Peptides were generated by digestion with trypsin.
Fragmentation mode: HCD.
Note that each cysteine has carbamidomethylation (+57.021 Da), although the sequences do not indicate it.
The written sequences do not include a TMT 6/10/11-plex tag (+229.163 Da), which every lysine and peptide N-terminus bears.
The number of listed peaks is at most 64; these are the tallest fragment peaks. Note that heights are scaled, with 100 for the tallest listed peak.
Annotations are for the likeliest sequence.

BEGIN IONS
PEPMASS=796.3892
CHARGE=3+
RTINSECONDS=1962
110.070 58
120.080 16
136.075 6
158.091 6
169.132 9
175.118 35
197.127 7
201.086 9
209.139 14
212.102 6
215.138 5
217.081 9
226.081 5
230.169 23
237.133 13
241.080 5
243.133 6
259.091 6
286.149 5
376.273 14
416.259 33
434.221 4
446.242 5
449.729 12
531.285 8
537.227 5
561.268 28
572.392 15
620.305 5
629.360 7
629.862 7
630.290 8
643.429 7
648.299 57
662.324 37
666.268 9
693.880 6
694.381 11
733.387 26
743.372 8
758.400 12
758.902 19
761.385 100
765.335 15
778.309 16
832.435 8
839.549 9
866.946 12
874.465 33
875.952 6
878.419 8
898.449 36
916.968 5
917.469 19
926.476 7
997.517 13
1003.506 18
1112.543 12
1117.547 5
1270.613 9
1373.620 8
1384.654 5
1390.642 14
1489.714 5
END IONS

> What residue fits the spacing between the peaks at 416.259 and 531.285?
The residue matching the gap of 115.026 is aspartate (D), residue mass 115.027.

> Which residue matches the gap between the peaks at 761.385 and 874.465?
The distance between the peaks is 113.080, which fits the residue mass of leucine or isoleucine (L/I), 113.084.

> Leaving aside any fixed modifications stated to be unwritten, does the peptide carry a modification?
No modifications to list.

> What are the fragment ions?
Imm-H = 110.07 | y1-NH3 = 158.09 | y1 = 175.12 | int(VH-CO) = 209.14 | int(LE-CO) = 215.14 | int(TD) = 217.08 | tag ion = 230.17 | int(VH) = 237.13 | int(LE) = 243.13 | y2-NH3 = 286.15 | y3 = 416.26 | b2 = 446.24 | y7^2 = 449.73 | y4 = 531.29 | b3 = 561.27 | a4 = 620.31 | b4-H2O = 630.29 | b4 = 648.30 | y5 = 662.32 | a5 = 733.39 | b5-H2O = 743.37 | b5 = 761.39 | b6 = 874.47 | y7 = 898.45 | y8 = 997.52 | b7 = 1003.51 | y9 = 1112.54 | b8 = 1117.55 | y11 = 1270.61 | b11-NH3 = 1373.62 | y12 = 1384.65 | b11 = 1390.64 | b12 = 1489.71

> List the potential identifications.
SEDSILENGTDVHVMDLQR
ID confidence: 99%

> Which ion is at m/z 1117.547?
m/z: 1117.547 | Ion: b8 | Description: the first 8 residues (SEDSILEN), charge 1+

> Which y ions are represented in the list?
y1, y3, y4, y5, y7, y8, y9, y11 and y12.

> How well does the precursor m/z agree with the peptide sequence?
m/z (calc) = 796.3952; error = -7.5 ppm.

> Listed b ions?
b2, b3, b4, b5, b6, b7, b8, b11 and b12.